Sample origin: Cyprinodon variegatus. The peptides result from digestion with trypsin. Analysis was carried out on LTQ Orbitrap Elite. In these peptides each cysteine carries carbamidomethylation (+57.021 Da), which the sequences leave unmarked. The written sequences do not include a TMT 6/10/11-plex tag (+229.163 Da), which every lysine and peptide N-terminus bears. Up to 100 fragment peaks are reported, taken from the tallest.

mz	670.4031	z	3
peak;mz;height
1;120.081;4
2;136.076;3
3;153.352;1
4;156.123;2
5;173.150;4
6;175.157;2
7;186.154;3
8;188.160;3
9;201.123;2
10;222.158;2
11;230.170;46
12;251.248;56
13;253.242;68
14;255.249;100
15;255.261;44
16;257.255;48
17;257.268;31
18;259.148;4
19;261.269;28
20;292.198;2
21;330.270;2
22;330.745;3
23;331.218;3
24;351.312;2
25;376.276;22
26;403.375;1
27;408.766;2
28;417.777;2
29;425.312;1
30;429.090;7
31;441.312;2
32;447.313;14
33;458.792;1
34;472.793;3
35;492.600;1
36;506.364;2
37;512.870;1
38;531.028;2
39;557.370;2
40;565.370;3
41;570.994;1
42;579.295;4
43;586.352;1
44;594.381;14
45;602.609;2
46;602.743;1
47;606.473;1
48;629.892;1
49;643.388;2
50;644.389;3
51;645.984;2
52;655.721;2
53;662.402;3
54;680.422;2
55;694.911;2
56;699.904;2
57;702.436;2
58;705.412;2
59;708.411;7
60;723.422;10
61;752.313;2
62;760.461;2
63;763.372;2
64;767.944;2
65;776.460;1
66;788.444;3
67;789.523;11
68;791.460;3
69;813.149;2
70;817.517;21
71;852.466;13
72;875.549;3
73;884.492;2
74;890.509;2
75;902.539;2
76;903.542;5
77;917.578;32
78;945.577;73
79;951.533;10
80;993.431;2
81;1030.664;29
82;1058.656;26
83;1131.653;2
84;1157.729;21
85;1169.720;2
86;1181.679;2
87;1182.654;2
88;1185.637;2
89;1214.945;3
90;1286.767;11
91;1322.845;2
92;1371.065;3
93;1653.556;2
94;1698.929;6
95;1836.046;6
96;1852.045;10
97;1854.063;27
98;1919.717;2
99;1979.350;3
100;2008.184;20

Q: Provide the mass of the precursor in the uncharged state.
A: The expression (m/z − 1.00728) × 3 evaluates to 2008.187 Da.

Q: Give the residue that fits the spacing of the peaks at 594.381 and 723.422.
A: The peaks are 129.041 apart, matching glutamate (E) with residue mass 129.043.

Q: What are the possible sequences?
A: TKEQIVEEFAK
Probability correct: 0.99

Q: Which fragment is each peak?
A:
376.28: y1
447.31: y2
594.38: y3
723.42: y4
852.47: y5
951.53: y6
331.22: b1
817.52: b3
945.58: b4
1058.66: b5
1157.73: b6
1286.77: b7
708.41: b8++
705.41: y4-H2O
699.90: b8-NH3++
789.52: a3
917.58: a4
1030.66: a5
120.08: imm. F
230.17: tag ion